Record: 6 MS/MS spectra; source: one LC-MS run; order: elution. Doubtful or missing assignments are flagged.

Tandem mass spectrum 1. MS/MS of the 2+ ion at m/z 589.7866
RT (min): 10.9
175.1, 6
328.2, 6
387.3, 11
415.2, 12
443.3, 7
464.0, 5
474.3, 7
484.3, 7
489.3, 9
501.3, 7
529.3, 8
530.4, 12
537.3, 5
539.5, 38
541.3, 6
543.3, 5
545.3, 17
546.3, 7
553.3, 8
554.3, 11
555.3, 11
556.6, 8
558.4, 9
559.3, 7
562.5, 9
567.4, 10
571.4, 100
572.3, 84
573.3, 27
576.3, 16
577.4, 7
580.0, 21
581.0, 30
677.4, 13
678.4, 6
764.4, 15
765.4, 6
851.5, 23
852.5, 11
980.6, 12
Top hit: TPQ[Deamidated]SSTSSVQR, probability 99%
Modified residues: deamidation on Q3
Molecular formula: C46H79N15O21
Fragment assignments:
175.1  y1
328.2  b3
387.3  a4
415.2  b4
474.3  a5
484.3  b5-H2O
489.3  y4
530.4  y10-H2O^2
539.5  y10^2
576.3  y5
577.4  y5 isotope
581.0  precursor-H2O^2
677.4  y6
678.4  y6 isotope
764.4  y7
765.4  y7 isotope
851.5  y8
852.5  y8 isotope
980.6  y9

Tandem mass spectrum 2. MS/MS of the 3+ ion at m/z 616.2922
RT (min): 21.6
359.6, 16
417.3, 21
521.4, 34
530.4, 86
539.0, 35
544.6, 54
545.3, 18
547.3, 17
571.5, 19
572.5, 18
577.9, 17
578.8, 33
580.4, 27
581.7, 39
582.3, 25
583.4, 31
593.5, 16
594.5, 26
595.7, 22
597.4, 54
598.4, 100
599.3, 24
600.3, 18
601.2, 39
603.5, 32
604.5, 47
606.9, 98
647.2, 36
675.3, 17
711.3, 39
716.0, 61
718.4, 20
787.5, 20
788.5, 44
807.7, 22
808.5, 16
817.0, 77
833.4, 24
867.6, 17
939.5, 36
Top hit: LTW[Oxidation]HAYPEDAENKEK, probability 85%
Modified residues: oxidation on W3
Molecular formula: C82H119N21O28
Fragment assignments:
359.6  y6^2
417.3  b3 or y7^2
530.4  y9^2
545.3  y13^3
578.8  y14^3
601.2  b10^2
647.2  y5 or y11^2
716.0  y12^2
718.4  y6
788.5  b6
817.0  y13^2
833.4  y7
867.6  y14^2

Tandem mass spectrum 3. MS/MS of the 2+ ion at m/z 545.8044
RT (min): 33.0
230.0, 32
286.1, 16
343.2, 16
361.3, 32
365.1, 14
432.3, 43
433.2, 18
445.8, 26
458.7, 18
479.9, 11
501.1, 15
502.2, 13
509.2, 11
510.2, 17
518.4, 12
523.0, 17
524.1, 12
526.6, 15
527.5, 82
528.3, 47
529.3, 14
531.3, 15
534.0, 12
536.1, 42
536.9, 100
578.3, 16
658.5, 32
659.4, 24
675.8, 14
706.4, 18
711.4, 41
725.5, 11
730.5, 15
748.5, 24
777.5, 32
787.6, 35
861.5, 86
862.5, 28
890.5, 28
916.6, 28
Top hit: SSEQ[Deamidated]ILATLK, probability 99%
Modified residues: deamidation on Q4
Molecular formula: C47H83N11O18
Fragment assignments:
286.1  b3-H2O
343.2  y3-H2O
361.3  y3
432.3  y4
433.2  b4
536.9  precursor-H2O^2
658.5  y6
730.5  b7
787.6  y7
916.6  y8

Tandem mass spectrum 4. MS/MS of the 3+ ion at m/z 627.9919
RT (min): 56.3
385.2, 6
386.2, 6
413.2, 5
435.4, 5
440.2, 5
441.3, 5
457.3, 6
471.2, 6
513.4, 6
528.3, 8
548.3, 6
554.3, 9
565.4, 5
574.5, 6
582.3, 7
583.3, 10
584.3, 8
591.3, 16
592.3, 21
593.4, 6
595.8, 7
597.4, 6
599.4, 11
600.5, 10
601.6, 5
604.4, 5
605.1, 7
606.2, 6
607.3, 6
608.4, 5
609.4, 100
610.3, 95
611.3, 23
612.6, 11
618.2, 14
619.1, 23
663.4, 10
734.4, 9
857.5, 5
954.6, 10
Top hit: IQ[Deamidated]EGVESLAGYADIFLR, probability 85%
Modified residues: deamidation on Q2
Molecular formula: C85H132N20O28
Fragment assignments:
435.4  y3
513.4  y9^2
528.3  b5
663.4  y5
734.4  y6
857.5  b8
954.6  y8

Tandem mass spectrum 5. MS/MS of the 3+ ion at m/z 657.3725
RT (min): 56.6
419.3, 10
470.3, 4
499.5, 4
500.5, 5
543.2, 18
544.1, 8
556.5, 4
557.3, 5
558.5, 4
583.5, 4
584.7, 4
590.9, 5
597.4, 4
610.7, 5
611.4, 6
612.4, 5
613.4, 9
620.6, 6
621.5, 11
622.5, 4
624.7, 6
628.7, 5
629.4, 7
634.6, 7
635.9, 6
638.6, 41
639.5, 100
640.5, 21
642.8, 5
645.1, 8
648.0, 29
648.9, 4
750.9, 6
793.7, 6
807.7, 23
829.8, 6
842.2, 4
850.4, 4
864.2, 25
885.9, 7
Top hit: no confident match

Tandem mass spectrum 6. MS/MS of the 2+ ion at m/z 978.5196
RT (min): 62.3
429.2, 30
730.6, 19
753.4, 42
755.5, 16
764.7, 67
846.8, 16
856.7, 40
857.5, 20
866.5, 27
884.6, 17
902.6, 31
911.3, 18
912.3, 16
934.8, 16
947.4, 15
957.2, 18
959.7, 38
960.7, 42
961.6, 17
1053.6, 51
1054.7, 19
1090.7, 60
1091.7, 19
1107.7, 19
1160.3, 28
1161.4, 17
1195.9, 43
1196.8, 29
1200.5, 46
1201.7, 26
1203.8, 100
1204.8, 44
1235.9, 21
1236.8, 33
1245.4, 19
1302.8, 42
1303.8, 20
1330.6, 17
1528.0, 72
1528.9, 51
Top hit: SPEDPQVLDNFLQ[Deamidated]VLIK, probability 45% / SPEDPQVLDN[Deamidated]FLQVLIK, probability 25%
Same sequence; the site is what is uncertain.
Fragment assignments for the first candidate:
429.2  b4
753.4  b7
755.5  y13-H2O^2
764.7  y13^2
866.5  b8
1090.7  y9
1091.7  y9 isotope
1203.8  y10
1204.8  y10 isotope
1302.8  y11
1303.8  y11 isotope
1528.0  y13
1528.9  y13 isotope

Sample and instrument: Source organism: Homo sapiens. The study maps proteins bound to the long non-coding RNA TUG1 in HEK293T cells by CRISPR-guided proximity biotinylation (CARPID) followed by quantitative mass spectrometry, under normal conditions and after camptothecin treatment. MALAT1-targeted CARPID serves as a specificity comparison. Experimental condition: strain: HEK293T; material: cells; treatment: bait: MALAT1-targeting guide RNA; method: CARPID proximity labelling, LC-MS/MS. Digest: trypsin. Fragment m/z values are accurate only to about 0.5.